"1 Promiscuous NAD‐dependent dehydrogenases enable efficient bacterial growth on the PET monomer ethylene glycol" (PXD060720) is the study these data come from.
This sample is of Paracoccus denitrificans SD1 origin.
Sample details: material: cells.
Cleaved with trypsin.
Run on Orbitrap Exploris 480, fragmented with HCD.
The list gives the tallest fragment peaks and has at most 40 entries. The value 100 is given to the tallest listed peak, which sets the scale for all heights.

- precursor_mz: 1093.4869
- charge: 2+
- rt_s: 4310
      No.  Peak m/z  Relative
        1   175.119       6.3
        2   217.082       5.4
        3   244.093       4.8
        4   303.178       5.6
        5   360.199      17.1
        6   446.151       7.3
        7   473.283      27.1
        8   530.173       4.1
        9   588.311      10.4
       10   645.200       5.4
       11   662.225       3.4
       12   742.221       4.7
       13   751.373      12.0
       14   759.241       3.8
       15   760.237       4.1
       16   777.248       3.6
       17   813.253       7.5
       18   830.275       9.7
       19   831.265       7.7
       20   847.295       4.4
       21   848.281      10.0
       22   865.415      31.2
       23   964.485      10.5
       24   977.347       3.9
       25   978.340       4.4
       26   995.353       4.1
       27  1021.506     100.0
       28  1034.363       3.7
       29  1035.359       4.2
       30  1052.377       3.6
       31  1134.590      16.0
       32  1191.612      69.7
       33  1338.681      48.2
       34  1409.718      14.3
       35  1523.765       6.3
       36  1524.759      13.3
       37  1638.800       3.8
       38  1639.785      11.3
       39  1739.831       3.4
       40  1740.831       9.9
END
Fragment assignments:
175.12,y1 +R
303.18,y3 +GA
360.20,y4 +G
473.28,y5 +L
588.31,y6 +D
751.37,y7 +Y
865.42,y8 +N
964.49,y9 +V
1021.51,y10 +G
1134.59,y11 +I
1191.61,y12 +G
1338.68,y13 +F
1409.72,y14 +A
1639.79,y16 +DN[+0.9840]
1740.83,y17 +T
446.15,b4
662.23,b6 +TD
777.25,b7 +N[+0.9840]
995.35,b9 +AF
1052.38,b10 +G
530.17,b5-NH3
645.20,b6-NH3
759.24,b7-H2O
830.28,b8-H2O
831.27,b8-NH3
977.35,b9-H2O
978.34,b9-NH3
1034.36,b10-H2O
1035.36,b10-NH3
217.08,internal TD
244.09,internal NE
Proposed sequence: DSNETDN[+0.9840]AFGIGVNYDLGGAR
ID confidence: fairly high, 90%
Alternative assignments: none
Theoretical neutral mass: 2184.9560 Da
Precursor error: +1.5 ppm
Intensity explained: 89%
Protein: Outer membrane porin (Pden_2763, A1B5Q3)
Organism: Paracoccus denitrificans
Stretches of unproven order: D1-E4, G19-A20